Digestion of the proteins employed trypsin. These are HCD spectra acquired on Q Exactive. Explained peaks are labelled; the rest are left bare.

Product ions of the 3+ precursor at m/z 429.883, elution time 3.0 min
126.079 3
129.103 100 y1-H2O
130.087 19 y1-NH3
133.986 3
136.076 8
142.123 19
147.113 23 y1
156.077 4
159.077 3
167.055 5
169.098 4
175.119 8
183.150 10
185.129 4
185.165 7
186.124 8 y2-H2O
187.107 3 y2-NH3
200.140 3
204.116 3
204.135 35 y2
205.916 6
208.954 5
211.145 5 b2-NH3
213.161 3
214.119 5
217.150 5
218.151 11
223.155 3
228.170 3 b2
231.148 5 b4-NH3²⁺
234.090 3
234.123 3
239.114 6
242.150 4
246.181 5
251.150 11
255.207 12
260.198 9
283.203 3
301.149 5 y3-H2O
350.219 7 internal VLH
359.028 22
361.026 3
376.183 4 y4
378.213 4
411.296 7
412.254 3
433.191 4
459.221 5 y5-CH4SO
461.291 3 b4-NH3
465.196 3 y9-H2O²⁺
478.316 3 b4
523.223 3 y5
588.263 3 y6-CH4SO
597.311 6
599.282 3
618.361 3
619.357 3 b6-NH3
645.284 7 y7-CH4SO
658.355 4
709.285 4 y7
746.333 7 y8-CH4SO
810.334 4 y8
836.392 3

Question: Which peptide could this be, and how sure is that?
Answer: KVLHTGEM(ox)GDGK
Certainty: 99%
Lower-ranked matches: none found

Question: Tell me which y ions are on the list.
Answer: y1, y2, y4, y5, y7 and y8.